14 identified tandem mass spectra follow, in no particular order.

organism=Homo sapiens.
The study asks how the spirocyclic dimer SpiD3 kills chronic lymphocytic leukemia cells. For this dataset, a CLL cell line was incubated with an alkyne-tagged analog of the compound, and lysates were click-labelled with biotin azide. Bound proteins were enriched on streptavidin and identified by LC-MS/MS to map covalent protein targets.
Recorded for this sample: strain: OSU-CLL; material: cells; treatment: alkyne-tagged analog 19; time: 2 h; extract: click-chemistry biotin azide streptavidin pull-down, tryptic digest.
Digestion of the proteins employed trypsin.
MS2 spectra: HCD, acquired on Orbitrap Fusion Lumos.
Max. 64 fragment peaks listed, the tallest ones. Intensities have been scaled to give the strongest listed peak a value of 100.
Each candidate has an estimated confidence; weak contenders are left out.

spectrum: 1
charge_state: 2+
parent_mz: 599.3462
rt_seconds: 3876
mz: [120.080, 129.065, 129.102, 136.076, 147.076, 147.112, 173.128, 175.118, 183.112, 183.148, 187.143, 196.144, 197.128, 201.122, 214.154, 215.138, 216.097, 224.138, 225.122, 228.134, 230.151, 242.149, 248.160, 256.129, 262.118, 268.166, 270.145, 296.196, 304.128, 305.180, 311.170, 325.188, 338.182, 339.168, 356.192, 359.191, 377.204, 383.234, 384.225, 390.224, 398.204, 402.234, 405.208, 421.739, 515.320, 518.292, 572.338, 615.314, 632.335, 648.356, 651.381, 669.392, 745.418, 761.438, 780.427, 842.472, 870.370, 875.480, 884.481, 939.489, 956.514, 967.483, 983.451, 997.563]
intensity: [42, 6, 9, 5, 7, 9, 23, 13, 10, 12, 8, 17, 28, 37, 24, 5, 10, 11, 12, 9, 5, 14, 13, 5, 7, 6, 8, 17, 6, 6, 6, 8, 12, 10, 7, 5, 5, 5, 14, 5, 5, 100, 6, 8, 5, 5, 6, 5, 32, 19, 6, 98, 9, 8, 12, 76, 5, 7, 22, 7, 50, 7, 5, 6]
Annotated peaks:
147.112,y1 +K
248.160,y2 +T
305.180,y3 +G
402.234,y4 +P
515.320,y5 +L
572.338,y6 +G
669.392,y7 +P
884.481,y9 +SQ
997.563,y10 +L
201.122,b2 +LS
129.102,y1-H2O
230.151,y2-H2O
384.225,y4-H2O
651.381,y7-H2O
780.427,y8-NH3
390.224,y8-H2O++
183.112,b2-H2O
296.196,b3-H2O
173.128,a2
216.097,internal SQ
256.129,internal PGT
268.166,internal PGL
325.188,internal GLPG
Proposed sequence: LSLSQPGLPGTK, 99%
Modifications: none; Error: +1.1 ppm; Protein's organism: Homo sapiens; Precursor neutral mass: 1196.678 Da

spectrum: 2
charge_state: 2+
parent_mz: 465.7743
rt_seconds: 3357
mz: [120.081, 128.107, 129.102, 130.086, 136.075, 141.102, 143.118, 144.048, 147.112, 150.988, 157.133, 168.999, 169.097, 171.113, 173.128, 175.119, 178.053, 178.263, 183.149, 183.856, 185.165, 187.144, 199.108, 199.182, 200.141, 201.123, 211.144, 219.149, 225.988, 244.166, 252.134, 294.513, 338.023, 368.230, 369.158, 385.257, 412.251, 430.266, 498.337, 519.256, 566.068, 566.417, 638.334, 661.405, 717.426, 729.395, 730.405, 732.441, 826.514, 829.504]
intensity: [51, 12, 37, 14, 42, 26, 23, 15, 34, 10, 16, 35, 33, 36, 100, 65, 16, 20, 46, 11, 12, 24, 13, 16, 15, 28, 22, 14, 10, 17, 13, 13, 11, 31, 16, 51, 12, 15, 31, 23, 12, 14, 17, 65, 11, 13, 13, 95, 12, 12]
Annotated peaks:
175.119,y1 +R
385.257,y3 +PI
498.337,y4 +I
661.405,y5 +Y
732.441,y6 +A
829.504,y7 +P
199.108,b2 +TP
368.230,y3-NH3
252.134,b3-H2O
171.113,a2
136.075,immonium Y
Proposed sequence: TPAYIPIR, 99%
Modifications: none; Error: +0.6 ppm; Protein's organism: Homo sapiens; Precursor neutral mass: 929.534 Da

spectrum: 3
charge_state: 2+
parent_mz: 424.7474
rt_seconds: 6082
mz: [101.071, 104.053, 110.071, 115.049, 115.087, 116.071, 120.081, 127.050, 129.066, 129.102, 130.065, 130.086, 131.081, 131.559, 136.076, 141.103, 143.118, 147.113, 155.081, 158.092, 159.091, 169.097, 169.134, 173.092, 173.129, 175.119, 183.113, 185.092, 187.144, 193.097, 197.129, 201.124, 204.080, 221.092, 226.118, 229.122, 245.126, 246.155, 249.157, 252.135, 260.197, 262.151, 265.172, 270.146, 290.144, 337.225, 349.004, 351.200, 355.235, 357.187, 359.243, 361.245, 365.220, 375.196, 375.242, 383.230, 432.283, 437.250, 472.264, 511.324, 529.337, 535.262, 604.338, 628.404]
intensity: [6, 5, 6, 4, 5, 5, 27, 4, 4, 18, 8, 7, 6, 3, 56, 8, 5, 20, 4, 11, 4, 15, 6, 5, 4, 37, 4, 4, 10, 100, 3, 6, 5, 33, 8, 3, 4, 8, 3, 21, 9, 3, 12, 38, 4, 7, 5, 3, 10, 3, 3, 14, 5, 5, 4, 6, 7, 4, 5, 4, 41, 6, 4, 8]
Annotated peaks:
147.113,y1 +K
260.197,y2 +I
361.245,y3 +T
432.283,y4 +A
529.337,y5 +P
265.172,y5++
628.404,y6 +V
221.092,b2 +GY
129.102,y1-H2O
130.086,y1-NH3
511.324,y5-H2O
193.097,a2
141.103,internal PA-CO
155.081,internal AT-H2O
169.097,internal PA
169.134,internal VP-CO
173.092,internal AT
197.129,internal VP
252.135,internal PAT-H2O
270.146,internal PAT
383.230,internal PATI
136.076,immonium Y
Proposed sequence: GYVPATIK, 99%
Modifications: none; Error: -0.1 ppm; Protein's organism: Homo sapiens; Precursor neutral mass: 847.480 Da

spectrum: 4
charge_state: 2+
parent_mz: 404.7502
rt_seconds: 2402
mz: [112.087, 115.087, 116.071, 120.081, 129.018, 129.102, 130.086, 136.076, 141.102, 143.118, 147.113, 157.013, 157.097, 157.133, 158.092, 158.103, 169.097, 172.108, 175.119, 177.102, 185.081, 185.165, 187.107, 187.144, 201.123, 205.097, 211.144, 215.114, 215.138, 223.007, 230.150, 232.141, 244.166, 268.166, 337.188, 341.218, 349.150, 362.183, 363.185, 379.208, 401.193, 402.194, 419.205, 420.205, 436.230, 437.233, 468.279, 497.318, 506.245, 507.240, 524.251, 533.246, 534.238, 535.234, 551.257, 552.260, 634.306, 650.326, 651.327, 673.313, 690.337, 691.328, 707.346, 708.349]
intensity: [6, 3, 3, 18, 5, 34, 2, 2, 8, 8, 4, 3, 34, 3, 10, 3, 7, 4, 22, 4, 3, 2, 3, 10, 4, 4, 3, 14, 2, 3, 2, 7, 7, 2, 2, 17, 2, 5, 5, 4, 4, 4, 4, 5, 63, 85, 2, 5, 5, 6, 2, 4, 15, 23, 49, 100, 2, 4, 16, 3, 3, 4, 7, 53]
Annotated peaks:
147.113,y1 +K
244.166,y2 +P
341.218,y3 +P
169.097,b2 +PA
268.166,b3 +V
468.279,b5 +SL
129.102,y1-H2O
130.086,y1-NH3
337.188,b4-H2O
141.102,a2
Proposed sequence: PAVSLPPK, 90%
Modifications: none; Error: +0.5 ppm; Protein's organism: Homo sapiens; Precursor neutral mass: 807.486 Da

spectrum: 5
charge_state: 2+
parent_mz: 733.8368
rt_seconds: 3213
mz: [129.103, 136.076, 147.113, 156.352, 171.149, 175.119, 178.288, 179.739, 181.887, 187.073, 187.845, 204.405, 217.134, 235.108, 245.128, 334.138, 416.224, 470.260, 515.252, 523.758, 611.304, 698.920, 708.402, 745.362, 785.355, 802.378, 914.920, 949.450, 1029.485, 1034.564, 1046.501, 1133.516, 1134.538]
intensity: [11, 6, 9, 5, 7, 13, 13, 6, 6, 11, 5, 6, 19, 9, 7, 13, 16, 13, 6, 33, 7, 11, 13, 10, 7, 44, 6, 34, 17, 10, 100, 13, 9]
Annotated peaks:
175.119,y1 +R
416.224,y4 +GPS
745.362,y7 +NSQ
802.378,y8 +G
949.450,y9 +F
1046.501,y10 +P
523.758,y10++
1133.516,y11 +S
187.073,b2 +AD
334.138,b3 +F
245.128,y2-NH3
785.355,y8-NH3
1029.485,y10-NH3
235.108,internal FS
Proposed sequence: ADFSPFGNSQGPSR, 99%
Modifications: none; Error: +0.3 ppm; Protein's organism: Homo sapiens; Precursor neutral mass: 1465.659 Da

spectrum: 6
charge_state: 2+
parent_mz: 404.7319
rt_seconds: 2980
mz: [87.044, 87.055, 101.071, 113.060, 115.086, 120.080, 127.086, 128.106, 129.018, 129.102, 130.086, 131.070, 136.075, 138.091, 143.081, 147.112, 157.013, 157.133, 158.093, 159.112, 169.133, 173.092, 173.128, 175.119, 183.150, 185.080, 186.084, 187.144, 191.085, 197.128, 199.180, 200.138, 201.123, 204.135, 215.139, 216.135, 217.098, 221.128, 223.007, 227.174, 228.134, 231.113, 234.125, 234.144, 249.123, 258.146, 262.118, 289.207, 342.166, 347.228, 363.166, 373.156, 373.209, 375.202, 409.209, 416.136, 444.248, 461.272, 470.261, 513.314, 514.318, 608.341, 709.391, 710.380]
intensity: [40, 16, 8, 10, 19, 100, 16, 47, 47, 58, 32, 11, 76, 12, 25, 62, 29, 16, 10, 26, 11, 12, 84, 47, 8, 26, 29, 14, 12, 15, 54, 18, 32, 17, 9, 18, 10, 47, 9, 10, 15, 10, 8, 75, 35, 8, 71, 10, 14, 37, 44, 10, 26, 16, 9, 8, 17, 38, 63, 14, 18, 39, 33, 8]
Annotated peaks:
147.112,y1 +K
234.144,y2 +S
347.228,y3 +L
461.272,y4 +N
608.341,y5 +F
709.391,y6 +T
201.123,b2 +VT
129.102,y1-H2O
130.086,y1-NH3
216.135,y2-H2O
444.248,y4-NH3
173.128,a2
363.166,internal TFN
375.202,internal FNL
87.055,immonium N
120.080,immonium F
Proposed sequence: VTFNLSK, 99%
Modifications: none; Error: +0.2 ppm; Protein's organism: Homo sapiens; Precursor neutral mass: 807.449 Da

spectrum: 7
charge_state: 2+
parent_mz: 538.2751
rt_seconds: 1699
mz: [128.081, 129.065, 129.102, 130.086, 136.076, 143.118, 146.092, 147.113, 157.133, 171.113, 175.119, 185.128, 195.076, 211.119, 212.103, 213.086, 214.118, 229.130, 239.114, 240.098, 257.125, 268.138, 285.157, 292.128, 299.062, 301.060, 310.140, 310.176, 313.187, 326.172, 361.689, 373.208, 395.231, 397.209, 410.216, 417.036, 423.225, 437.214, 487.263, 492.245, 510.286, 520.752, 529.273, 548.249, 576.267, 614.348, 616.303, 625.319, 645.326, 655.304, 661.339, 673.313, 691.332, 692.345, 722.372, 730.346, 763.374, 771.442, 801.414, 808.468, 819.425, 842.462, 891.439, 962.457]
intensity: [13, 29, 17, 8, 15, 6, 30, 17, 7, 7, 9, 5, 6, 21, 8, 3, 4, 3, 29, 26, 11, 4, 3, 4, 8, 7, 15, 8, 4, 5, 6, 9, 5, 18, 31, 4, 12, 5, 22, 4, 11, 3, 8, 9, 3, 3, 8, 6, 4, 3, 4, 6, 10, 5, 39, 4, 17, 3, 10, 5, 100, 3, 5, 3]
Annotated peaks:
147.113,y1 +K
310.176,y2 +Y
397.209,y3 +S
625.319,y5 +DI
722.372,y6 +P
361.689,y6++
819.425,y7 +P
410.216,y7++
257.125,b2 +QQ
129.102,y1-H2O
130.086,y1-NH3
801.414,y7-H2O
239.114,b2-H2O
240.098,b2-NH3
548.249,b5-H2O
229.130,a2
529.273,prec-H2O++
213.086,internal PD
310.140,internal PPD
326.172,internal PDI
423.225,internal PPDI
576.267,internal PDISY
136.076,immonium Y
Proposed sequence: QQPPDISYK, 99%
Modifications: none; Error: +1.0 ppm; Protein's organism: Homo sapiens; Precursor neutral mass: 1074.536 Da

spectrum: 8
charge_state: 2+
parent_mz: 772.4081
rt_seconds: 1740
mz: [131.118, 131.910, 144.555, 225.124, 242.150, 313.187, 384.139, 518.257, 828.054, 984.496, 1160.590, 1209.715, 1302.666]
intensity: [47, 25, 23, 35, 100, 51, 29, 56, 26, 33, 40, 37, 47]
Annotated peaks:
518.257,y4
1160.590,y10
1302.666,y12 +AA
242.150,b2 +LQ
313.187,b3 +A
225.124,b2-NH3
Proposed sequence: LQAASSQLQVEQNK, 90%
Modifications: none; Error: +0.9 ppm; Protein's organism: Homo sapiens; Precursor neutral mass: 1542.802 Da

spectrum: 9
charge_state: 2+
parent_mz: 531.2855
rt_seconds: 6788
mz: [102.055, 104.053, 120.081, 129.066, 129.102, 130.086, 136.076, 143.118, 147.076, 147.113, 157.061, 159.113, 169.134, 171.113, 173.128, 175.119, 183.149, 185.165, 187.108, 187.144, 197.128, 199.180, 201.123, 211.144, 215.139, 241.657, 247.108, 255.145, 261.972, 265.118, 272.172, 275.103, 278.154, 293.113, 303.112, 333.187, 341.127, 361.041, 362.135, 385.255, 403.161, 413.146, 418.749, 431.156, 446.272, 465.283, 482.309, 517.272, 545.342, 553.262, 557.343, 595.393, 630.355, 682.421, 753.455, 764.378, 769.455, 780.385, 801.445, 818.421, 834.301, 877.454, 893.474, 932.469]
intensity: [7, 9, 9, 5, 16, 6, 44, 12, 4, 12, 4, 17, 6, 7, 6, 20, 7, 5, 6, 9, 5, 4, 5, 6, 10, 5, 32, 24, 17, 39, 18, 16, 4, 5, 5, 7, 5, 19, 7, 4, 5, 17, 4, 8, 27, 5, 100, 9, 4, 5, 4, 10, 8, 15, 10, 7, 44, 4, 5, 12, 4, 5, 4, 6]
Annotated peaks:
175.119,y1 +R
272.172,y2 +P
385.255,y3 +L
482.309,y4 +P
241.657,y4++
595.393,y5 +L
682.421,y6 +S
769.455,y7 +S
293.113,b2 +EY
255.145,y2-NH3
465.283,y4-NH3
275.103,b2-H2O
362.135,b3-H2O
102.055,a1
265.118,a2
173.128,internal SL-CO
183.149,internal LP-CO
201.123,internal SL
211.144,internal LP
136.076,immonium Y
Proposed sequence: EYSSLPLPR, 99%
Modifications: none; Error: +1.1 ppm; Protein's organism: Homo sapiens; Precursor neutral mass: 1060.556 Da

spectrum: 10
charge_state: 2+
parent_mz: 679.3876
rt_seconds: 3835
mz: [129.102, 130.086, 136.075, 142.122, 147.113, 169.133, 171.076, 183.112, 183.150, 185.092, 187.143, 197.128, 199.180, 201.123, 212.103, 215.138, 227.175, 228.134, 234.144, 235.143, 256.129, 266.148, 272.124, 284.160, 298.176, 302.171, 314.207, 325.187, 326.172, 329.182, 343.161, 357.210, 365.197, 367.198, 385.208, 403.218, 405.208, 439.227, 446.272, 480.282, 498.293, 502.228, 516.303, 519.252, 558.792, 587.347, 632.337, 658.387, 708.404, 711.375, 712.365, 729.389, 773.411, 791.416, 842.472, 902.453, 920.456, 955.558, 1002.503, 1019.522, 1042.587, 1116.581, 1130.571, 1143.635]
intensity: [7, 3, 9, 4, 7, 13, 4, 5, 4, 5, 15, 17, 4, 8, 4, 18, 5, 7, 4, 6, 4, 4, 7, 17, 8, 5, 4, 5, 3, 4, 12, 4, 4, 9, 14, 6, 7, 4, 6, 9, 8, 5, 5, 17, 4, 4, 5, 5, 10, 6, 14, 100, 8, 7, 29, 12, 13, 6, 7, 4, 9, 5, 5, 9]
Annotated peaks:
147.113,y1 +K
234.144,y2 +S
405.208,y4 +NG
519.252,y5 +N
632.337,y6 +I
729.389,y7 +P
365.197,y7++
842.472,y8 +L
955.558,y9 +L
1042.587,y10 +S
1143.635,y11 +T
215.138,b2 +IT
403.218,b4 +TS
516.303,b5 +L
129.102,y1-H2O
130.086,y1-NH3
502.228,y5-NH3
711.375,y7-H2O
712.365,y7-NH3
197.128,b2-H2O
298.176,b3-H2O
385.208,b4-H2O
498.293,b5-H2O
187.143,a2
183.112,internal SL-H2O
199.180,internal LL-CO
201.123,internal SL
227.175,internal LL
228.134,internal IN
284.160,internal TSL-H2O
302.171,internal TSL
314.207,internal SLL
325.187,internal PIN
439.227,internal PINN
Proposed sequence: ITTSLLPINNGSK, 99%
Modifications: none; Error: -0.5 ppm; Protein's organism: Homo sapiens; Precursor neutral mass: 1356.761 Da

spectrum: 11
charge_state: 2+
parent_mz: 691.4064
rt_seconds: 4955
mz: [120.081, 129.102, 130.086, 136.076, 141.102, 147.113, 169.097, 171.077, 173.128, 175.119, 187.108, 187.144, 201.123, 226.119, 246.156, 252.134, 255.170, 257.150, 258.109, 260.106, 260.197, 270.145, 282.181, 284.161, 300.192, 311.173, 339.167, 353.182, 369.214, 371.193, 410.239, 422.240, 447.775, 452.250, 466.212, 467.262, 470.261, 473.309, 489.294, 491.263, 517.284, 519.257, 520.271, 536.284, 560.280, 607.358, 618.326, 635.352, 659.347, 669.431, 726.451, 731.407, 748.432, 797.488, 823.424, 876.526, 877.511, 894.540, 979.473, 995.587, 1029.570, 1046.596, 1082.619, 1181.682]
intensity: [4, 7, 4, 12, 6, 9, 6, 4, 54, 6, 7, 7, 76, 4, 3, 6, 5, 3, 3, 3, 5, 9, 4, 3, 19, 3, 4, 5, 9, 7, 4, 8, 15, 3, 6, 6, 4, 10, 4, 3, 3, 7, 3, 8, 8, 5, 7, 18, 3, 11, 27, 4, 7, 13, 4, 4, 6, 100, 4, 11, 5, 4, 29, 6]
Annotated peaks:
147.113,y1 +K
260.197,y2 +L
473.309,y4 +NV
669.431,y6 +PV
726.451,y7 +G
797.488,y8 +A
894.540,y9 +P
447.775,y9++
995.587,y10 +T
1082.619,y11 +S
1181.682,y12 +V
201.123,b2 +SL
300.192,b3 +V
129.102,y1-H2O
130.086,y1-NH3
877.511,y9-NH3
489.294,y10-H2O++
282.181,b3-H2O
369.214,b4-H2O
470.261,b5-H2O
173.128,a2
141.102,internal PA-CO
169.097,internal PA
187.108,internal VS
226.119,internal PAG
252.134,internal TPA-H2O
270.145,internal TPA
311.173,internal PVN
410.239,internal PVNV
422.240,internal PAGPV
536.284,internal PAGPVN
Proposed sequence: SLVSTPAGPVNVLK, 99%
Modifications: none; Error: +0.4 ppm; Protein's organism: Homo sapiens; Precursor neutral mass: 1380.798 Da

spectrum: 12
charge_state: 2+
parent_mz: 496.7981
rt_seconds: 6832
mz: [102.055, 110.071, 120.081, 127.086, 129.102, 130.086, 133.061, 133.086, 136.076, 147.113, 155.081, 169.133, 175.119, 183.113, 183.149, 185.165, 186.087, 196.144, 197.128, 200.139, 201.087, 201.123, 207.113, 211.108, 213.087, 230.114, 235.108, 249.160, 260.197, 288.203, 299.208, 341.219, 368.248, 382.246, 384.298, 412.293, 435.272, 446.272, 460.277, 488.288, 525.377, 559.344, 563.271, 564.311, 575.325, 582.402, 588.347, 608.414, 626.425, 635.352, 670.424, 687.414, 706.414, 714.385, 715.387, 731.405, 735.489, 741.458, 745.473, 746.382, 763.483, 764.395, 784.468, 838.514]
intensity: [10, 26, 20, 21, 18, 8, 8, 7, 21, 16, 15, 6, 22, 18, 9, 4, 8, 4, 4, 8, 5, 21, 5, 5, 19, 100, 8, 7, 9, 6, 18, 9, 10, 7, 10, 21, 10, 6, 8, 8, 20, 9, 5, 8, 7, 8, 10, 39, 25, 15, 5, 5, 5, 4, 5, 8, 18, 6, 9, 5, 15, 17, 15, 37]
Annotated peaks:
175.119,y1 +R
670.424,y6
741.458,y7 +A
838.514,y8 +P
155.081,b2 +GP
127.086,a2
488.288,prec-NH3++
Proposed sequence: GPPAALTLPR, 90%
Modifications: none; Error: +0.2 ppm; Protein's organism: Homo sapiens; Precursor neutral mass: 991.582 Da

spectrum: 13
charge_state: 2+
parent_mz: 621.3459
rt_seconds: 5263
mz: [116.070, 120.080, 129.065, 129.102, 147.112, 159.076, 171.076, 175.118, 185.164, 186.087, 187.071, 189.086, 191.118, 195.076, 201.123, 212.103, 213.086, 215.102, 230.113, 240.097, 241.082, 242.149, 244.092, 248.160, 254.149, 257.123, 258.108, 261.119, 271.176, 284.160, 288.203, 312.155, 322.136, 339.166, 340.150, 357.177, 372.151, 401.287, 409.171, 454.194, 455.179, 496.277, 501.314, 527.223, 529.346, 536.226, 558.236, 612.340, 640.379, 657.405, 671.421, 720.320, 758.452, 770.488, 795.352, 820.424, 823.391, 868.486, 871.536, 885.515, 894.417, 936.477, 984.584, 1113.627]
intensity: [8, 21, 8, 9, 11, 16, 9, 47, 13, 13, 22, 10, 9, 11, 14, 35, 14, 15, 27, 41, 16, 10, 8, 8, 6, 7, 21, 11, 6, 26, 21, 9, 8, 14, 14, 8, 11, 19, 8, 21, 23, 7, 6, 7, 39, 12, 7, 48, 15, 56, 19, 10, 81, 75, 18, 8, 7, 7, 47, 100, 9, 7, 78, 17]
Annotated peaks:
175.118,y1 +R
288.203,y2 +I
401.287,y3 +L
529.346,y4 +Q
657.405,y5 +Q
770.488,y6 +L
885.515,y7 +D
984.584,y8 +V
1113.627,y9 +E
258.108,b2 +QE
357.177,b3 +V
271.176,y2-NH3
640.379,y5-NH3
868.486,y7-NH3
240.097,b2-H2O
241.082,b2-NH3
339.166,b3-H2O
340.150,b3-NH3
454.194,b4-H2O
455.179,b4-NH3
823.391,b7-H2O
936.477,b8-H2O
230.113,a2
612.340,prec-H2O++
215.102,internal VD
242.149,internal LQ
257.123,internal QQ
Proposed sequence: QEVDLQQLIR, 99%
Modifications: none; Error: -0.2 ppm; Protein's organism: Homo sapiens; Precursor neutral mass: 1240.677 Da

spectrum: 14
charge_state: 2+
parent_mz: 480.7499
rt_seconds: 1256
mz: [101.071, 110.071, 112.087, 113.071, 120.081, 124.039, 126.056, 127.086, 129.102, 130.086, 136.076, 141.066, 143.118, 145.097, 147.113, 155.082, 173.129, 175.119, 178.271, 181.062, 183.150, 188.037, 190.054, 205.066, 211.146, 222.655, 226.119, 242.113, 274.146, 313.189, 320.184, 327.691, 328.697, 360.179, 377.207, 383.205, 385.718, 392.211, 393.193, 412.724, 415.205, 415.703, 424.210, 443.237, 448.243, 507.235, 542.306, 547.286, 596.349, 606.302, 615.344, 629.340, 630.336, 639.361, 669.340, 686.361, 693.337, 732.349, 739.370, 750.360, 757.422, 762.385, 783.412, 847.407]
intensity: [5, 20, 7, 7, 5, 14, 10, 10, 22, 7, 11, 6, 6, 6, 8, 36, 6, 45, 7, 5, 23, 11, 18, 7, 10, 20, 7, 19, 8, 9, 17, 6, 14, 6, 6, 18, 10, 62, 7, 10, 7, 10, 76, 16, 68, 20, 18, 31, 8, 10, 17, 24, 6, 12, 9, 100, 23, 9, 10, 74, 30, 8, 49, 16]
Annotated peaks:
175.119,y1 +R
393.193,y3 +AM[Oxidation]
507.235,y4 +N
606.302,y5 +V
693.337,y6 +S
750.360,y7 +G
847.407,y8 +P
424.210,y8++
211.146,b2 +IP
443.237,y4-CH4SO
542.306,y5-CH4SO
629.340,y6-CH4SO
686.361,y7-CH4SO
732.349,y7-H2O
783.412,y8-CH4SO
392.211,y8-CH4SO++
415.205,y8-H2O++
183.150,a2
242.113,internal PGS
112.087,immonium R-NH3
Proposed sequence: IPGSVNAM[Oxidation]R, 99%
Modifications: oxidation on M8; Error: -0.6 ppm; Protein's organism: Homo sapiens; Precursor neutral mass: 959.485 Da